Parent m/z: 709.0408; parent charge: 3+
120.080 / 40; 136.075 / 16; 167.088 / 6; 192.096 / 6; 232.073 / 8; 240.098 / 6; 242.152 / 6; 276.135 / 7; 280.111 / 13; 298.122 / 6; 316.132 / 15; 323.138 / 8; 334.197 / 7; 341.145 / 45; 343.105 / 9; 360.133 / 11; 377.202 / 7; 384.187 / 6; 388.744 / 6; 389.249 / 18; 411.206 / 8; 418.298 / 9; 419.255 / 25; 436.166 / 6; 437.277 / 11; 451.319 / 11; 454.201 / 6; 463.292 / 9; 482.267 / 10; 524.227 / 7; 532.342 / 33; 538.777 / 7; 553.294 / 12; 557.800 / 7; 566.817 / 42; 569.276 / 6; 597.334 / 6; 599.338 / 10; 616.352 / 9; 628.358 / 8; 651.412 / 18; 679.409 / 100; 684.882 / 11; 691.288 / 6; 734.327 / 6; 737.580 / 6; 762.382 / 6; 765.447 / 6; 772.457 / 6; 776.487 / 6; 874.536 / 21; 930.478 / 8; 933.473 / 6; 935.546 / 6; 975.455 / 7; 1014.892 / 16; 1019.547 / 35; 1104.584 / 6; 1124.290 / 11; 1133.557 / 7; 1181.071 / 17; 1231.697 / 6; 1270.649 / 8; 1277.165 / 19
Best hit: [+304.2071]-NLFPENLVQAC[+57.0215]FQQI (moderate)
Ions assigned: immonium F (120.080); y2-H2O (242.152); internal-PEN (341.145); internal-QAC[+57.0215] (360.133); b1 (419.255); internal-C[+57.0215]FQ (436.166); b2 (532.342); internal-PENLV (553.294); a3 (651.412); b3 (679.409); b6 (1019.547); b8 (1231.697)

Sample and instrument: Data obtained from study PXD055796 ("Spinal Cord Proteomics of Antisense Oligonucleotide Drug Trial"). Origin (species): Homo sapiens. Recorded for this sample: run type: fraction series; material: spinal cord tissue; extract: high-pH reversed-phase peptide fraction; fraction: 06. Peptides were produced with trypsin as the protease. Setup: Orbitrap Astral, HCD.